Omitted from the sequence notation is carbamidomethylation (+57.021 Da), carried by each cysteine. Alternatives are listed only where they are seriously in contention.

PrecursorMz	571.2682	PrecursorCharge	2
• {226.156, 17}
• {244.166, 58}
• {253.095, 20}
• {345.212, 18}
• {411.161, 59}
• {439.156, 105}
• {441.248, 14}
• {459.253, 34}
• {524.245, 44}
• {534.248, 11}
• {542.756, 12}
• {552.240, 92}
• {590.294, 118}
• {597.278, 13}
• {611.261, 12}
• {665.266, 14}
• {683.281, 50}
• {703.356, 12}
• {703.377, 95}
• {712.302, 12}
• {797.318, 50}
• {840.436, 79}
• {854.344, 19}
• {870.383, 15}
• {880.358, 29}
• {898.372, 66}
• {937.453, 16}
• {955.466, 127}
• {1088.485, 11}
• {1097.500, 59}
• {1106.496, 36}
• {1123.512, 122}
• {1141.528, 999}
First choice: GEDHIMNTPK
Posterior probability: 99%
Formula: C47H76N14O17S
Mass error: -1.3 ppm
Matched intensity: 86%
Bond coverage: 8 of 9
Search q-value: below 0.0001
Protein: Glutamate--tRNA ligase (gltX, B2UN91)
Position in protein: 174-183
Peak identities: 244.17 y2, 345.21 y3, 411.16 a4, 439.16 b4, 441.25 y4-18, 459.25 y4, 524.25 a5, 534.25 y9-17^2, 542.76 y9^2, 552.24 b5, 590.29 y5, 665.27 b6-18, 683.28 b6, 703.38 y6, 797.32 b7, 840.44 y7, 880.36 b8-18, 898.37 b8, 937.45 y8-18, 955.47 y8, 1141.53 precursor

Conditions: Taxon: Akkermansia muciniphila ATCC BAA-835. The sample: strain: ATCC BAA-835; treatment: monoculture; medium: BHI base medium; material: cell pellet; time: 24 h. Enzyme used for proteolysis: trypsin. The peptides were measured on timsTOF Pro.